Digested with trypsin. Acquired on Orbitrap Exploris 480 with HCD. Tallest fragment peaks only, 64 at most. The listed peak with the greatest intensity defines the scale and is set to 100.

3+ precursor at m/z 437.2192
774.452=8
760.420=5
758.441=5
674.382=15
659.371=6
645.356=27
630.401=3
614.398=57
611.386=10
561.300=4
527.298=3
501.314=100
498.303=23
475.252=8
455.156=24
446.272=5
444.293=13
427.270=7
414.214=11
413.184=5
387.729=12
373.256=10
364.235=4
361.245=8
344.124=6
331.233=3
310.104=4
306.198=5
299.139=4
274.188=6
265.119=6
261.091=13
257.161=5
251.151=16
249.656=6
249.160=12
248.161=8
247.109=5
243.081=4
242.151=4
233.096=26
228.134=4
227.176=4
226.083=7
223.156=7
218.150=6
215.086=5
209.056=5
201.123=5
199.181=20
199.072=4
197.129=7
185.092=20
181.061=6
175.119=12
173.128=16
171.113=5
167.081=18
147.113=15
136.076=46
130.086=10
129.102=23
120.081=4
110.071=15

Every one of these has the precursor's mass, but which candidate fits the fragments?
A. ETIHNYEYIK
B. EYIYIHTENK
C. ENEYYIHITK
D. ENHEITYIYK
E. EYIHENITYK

Select C (ENEYYIHITK).

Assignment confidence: high
Peak labels: imm H 110.071 | y1-H2O 129.102 | y1-NH3 130.086 | imm Y 136.076 | y1 147.113 | b2-H2O 226.083 | y2 248.161 | y4(2+) 249.656 | y5(2+) 306.198 | y3 361.245 | int IHI 364.235 | y6(2+) 387.729 | int YIH 414.214 | y4 498.303 | int YIHI 527.298 | y5 611.386 | y6 774.452